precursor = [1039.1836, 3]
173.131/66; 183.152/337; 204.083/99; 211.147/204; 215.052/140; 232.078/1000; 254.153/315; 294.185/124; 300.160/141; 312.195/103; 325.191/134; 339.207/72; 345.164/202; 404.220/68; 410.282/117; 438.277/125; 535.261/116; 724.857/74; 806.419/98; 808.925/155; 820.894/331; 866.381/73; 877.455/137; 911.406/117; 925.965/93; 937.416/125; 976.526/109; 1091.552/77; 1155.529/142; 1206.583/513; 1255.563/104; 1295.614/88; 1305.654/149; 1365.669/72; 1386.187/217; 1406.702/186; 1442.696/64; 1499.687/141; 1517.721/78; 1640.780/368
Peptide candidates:
* AC(cam)IPEESIHSMPFPITVN(deam)DVASAIMAADK - 90%
Calculated mass: 3114.4712 Da
Share of listed intensity explained: 60%
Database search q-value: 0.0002
Protein match: Glycerol dehydrogenase (gldA, A0A2R8A444)
Location: 339-367
Protein's organism: Carnobacterium divergens
Observed mass: 3114.529 Da
Peak annotations:
b2	232.078
y12	1206.583
internal IP-CO	183.152
y26++	1386.187
internal IP	211.147
b3	345.164
y14	1406.702
y16++	808.925
y13	1305.654
b13	1499.687
y9	877.455
internal PIT-H2O	294.185
y5	535.261
y10	976.526
b11	1255.563
internal PIT	312.195
a2	204.083
y8	806.419
y11	1091.552
y4	404.220

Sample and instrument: Recorded for this sample: material: bacterial cells; medium: meat simulation medium; time: exponential growth phase. The digest was prepared with trypsin. Data were collected with HCD fragmentation on Q Exactive HF-X.